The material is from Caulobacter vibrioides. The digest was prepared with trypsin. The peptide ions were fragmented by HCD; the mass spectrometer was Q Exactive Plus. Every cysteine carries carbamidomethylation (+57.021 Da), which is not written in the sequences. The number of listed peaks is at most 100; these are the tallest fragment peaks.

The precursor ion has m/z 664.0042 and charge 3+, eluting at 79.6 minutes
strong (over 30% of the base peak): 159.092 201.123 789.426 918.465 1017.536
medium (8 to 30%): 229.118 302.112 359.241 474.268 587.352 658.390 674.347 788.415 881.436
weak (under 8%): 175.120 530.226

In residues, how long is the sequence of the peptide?
17 residues in total.

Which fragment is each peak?
175.120 y1+, 359.241 y3+, 474.268 y4+, 587.352 y5+, 658.390 y6+, 789.426 y7+, 918.465 y8+, 1017.536 y9+, 674.347 y12++, 788.415 y14++, 881.436 y15++, 229.118 b2+, 530.226 b4+, 201.123 a2+, 302.112 int. WD, 159.092 immonium W

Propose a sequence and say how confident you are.
DLWDIDSKVEMAIDALR
Conf.: firm, 99%

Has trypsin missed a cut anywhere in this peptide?
1 (after K8).

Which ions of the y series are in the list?
y1, y3, y4, y5, y6, y7, y8, y9, y12, y14 and y15.

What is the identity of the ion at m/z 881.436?
Assignment for m/z 881.436: y15++, i.e. the last 15 residues (WDIDSKVEMAIDALR), charge 2+.

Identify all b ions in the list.
b2 and b4.